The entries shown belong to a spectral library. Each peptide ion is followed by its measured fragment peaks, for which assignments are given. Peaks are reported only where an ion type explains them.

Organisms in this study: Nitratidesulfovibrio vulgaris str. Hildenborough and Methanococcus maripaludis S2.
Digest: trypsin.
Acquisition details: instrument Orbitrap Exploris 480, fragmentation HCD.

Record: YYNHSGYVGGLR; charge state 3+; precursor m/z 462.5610
m=110.072 i=91 "immonium H"; m=136.076 i=920 "immonium Y"; m=175.120 i=98 "y(1)"; m=252.110 i=89 "int NH";
m=299.140 i=132 "a(2)"; m=345.227 i=93 "y(3)"; m=385.222 i=70 "y(4)-NH3"; m=402.248 i=999 "y(4)";
m=415.173 i=40 "int YNH"; m=464.244 i=52 "y(9)-H2O(2+)"; m=473.252 i=115 "y(9)(2+)"; m=501.316 i=270 "y(5)";
m=521.760 i=58 "y(10)-NH3(2+)"; m=530.274 i=89 "y(10)(2+)"; m=603.296 i=89 "y(11)-NH3(2+)"; m=611.807 i=76 "y(11)(2+)";
m=664.380 i=46 "y(6)"; m=721.402 i=177 "y(7)"; m=808.436 i=233 "y(8)"; m=857.364 i=104 "a(7)";
m=868.327 i=48 "b(7)-NH3"; m=885.357 i=212 "b(7)"; m=945.504 i=44 "y(9)"
Posterior probability: 0.99

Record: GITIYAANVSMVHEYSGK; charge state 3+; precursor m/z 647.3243
m=104.053 i=179 "immonium M"; m=110.071 i=189 "immonium H"; m=129.103 i=999 "y(1)-H2O"; m=136.076 i=325 "immonium Y";
m=143.118 i=502 "a(2)"; m=147.113 i=149 "y(1)"; m=171.113 i=209 "b(2)"; m=187.145 i=452 "int IT-CO";
m=207.113 i=97 "int YA-CO"; m=215.140 i=260 "int IT"; m=235.108 i=177 "int YA"; m=254.150 i=271 "b(3)-H2O";
m=272.161 i=260 "b(3)"; m=367.236 i=102 "b(4)-H2O"; m=510.241 i=118 "y(9)-H2O(2+)"; m=583.271 i=101 "y(5)";
m=661.315 i=217 "y(12)(2+)"; m=696.834 i=186 "y(13)(2+)"; m=720.331 i=239 "y(6)"; m=778.367 i=279 "y(14)(2+)";
m=819.402 i=148 "y(7)"; m=950.441 i=136 "y(8)"; m=1019.469 i=118 "y(9)-H2O"; m=1037.476 i=555 "y(9)";
m=1136.544 i=145 "y(10)"; m=1250.586 i=140 "y(11)"
Posterior probability: 0.99

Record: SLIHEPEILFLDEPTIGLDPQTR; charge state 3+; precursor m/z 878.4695
m=120.081 i=326 "immonium F"; m=171.114 i=82 "int IG"; m=181.098 i=112 "int PT-H2O"; m=199.108 i=119 "int PT";
m=229.119 i=62 "int LD"; m=233.165 i=77 "int LF-CO"; m=245.078 i=64 "int DE"; m=261.160 i=91 "int LF";
m=358.164 i=50 "int LDE"; m=376.188 i=132 "int FLD"; m=451.268 i=62 "b(4)"; m=460.251 i=50 "b(8)(2+)";
m=489.271 i=53 "int LFLD"; m=501.279 i=999 "y(4)"; m=516.792 i=175 "b(9)(2+)"; m=549.302 i=433 "y(10)(2+)";
m=580.311 i=254 "b(5)"; m=590.326 i=147 "b(10)(2+)"; m=597.328 i=54 "int PTIGLD"; m=616.308 i=212 "y(5)";
m=704.383 i=49 "b(12)(2+)"; m=729.390 i=138 "y(6)"; m=786.412 i=936 "y(7)"; m=806.409 i=135 "b(7)";
m=899.495 i=227 "y(8)"; m=919.492 i=408 "b(8)"; m=1000.548 i=147 "y(9)"; m=1032.575 i=572 "b(9)";
m=1079.586 i=72 "y(10)-H2O"; m=1097.597 i=739 "y(10)"; m=1179.642 i=327 "b(10)"; m=1226.643 i=82 "y(11)";
m=1292.722 i=120 "b(11)"; m=1341.669 i=131 "y(12)"; m=1407.749 i=131 "b(12)"; m=1536.795 i=272 "b(13)"
Posterior probability: 0.99

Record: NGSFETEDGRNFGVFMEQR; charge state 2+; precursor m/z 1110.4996
m=175.120 i=203 "y(1)"; m=286.152 i=52 "y(2)-NH3"; m=303.179 i=380 "y(2)"; m=388.163 i=38 "b(4)-H2O";
m=432.220 i=48 "y(3)"; m=563.259 i=43 "y(4)"; m=670.833 i=999 "y(11)(2+)"; m=693.310 i=37 "y(5)-NH3";
m=710.332 i=94 "y(5)"; m=728.347 i=123 "y(12)(2+)"; m=843.391 i=180 "y(14)(2+)"; m=866.421 i=79 "y(7)";
m=880.327 i=78 "b(8)"; m=1013.500 i=64 "y(8)"; m=1101.994 i=956 "precursor-NH3(2+)"; m=1127.535 i=66 "y(9)";
m=1340.659 i=93 "y(11)"
Posterior probability: 0.99

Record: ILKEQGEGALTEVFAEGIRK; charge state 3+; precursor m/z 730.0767
m=102.055 i=90 "immonium E"; m=120.081 i=194 "immonium F"; m=129.103 i=580 "y(1)-H2O"; m=199.181 i=258 "a(2)";
m=227.176 i=119 "b(2)"; m=410.740 i=165 "y(7)(2+)"; m=460.275 i=102 "y(8)(2+)"; m=473.322 i=275 "y(4)";
m=484.316 i=143 "b(4)"; m=575.320 i=114 "y(10)(2+)"; m=602.365 i=324 "y(5)"; m=626.338 i=99 "b(12)-H2O(2+)";
m=635.344 i=157 "b(12)(2+)"; m=654.684 i=338 "y(18)(3+)"; m=673.402 i=633 "y(6)"; m=692.378 i=204 "y(19)(3+)";
m=788.925 i=169 "y(15)(2+)"; m=820.472 i=999 "y(7)"; m=844.443 i=113 "y(16)-NH3(2+)"; m=852.954 i=130 "y(16)(2+)";
m=908.469 i=136 "y(17)-H2O(2+)"; m=917.476 i=263 "y(17)(2+)"; m=919.541 i=365 "y(8)"; m=926.498 i=226 "b(9)";
m=981.521 i=326 "y(18)(2+)"; m=1039.581 i=119 "b(10)"; m=1048.584 i=261 "y(9)"; m=1149.631 i=303 "y(10)";
m=1269.668 i=136 "b(12)"
Posterior probability: 0.99